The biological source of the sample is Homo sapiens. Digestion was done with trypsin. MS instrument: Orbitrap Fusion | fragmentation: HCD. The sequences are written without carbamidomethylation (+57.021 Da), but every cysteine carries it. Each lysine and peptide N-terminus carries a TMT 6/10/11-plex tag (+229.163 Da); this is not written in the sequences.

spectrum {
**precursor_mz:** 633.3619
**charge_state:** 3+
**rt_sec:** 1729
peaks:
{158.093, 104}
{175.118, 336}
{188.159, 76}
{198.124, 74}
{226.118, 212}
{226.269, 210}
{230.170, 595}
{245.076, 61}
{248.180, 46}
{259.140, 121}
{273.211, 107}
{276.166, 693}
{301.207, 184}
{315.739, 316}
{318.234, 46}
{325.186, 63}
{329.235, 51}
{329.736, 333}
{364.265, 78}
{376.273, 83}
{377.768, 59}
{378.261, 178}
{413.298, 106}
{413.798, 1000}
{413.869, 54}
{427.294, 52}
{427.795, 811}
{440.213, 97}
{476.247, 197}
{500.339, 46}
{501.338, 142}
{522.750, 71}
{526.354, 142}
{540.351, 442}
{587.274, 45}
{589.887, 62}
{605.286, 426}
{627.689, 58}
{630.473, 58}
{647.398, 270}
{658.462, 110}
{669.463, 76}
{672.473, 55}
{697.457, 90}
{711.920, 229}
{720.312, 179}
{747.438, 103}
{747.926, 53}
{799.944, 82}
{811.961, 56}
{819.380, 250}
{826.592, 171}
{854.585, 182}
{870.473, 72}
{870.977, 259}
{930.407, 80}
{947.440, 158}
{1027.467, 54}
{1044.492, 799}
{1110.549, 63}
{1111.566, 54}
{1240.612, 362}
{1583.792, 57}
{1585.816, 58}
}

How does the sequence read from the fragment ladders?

At charge 3+, a precursor m/z of 633.3619 gives a neutral mass of 1897.064 Da.

y series (read from the C-terminus; start 19.018, water plus a proton):
y1 175.118: +156.100 = R
y2 276.166: +101.048 = T
y4 476.247: +200.081 = a gap, perhaps A + E
y5 605.286: +129.039 = E
y6 720.312: +115.026 = D
y7 819.380: +99.068 = V
y8 947.440: +128.060 = Q
y9 1044.492: +97.052 = P
y11 1240.612: +196.120 = a gap, perhaps P + V
Step from the last y ion to MH+: 657.46 = a gap, perhaps A + K(+229.16), after taking off the terminal +229.16

We read the b series from the N-terminus, starting from a proton (1.007):
b1 301.207: +300.200 = A with the terminal +229.16
b2 658.462: +357.255 = K(+229.16)
b4 854.585: +196.123 = a gap, perhaps P + V

That gives AK{196.123}PQVDE{200.081}TR; these steps do not settle the rest.

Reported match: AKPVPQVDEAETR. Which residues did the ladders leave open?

PV accounts for the 196.123 gap (calc. 196.121).
AE accounts for the 200.081 gap (calc. 200.080).
Total: 1897.067 Da calculated, 1897.064 Da from the precursor.

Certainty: 99%
Peak identities: 175.118: y1, 276.166: y2, 476.247: y4, 605.286: y5, 720.312: y6, 819.380: y7, 947.440: y8, 1044.492: y9, 522.750: y9²⁺, 1240.612: y11, 301.207: b1, 658.462: b2, 329.736: b2²⁺, 378.261: b3²⁺, 854.585: b4, 427.795: b4²⁺, 540.351: b6²⁺, 589.887: b7²⁺, 647.398: b8²⁺, 711.920: b9²⁺, 747.438: b10²⁺, 811.961: b11²⁺, 158.093: y1-NH3, 259.140: y2-NH3, 587.274: y5-H2O, 930.407: y8-NH3, 1027.467: y9-NH3, 273.211: a1, 630.473: a2, 826.592: a4, 627.689: p-NH3³⁺, 198.124: internal PQ-CO, 226.118: internal PQ, 245.076: internal DE, 325.186: internal VPQ, 440.213: internal PQVD, 230.170: tag ion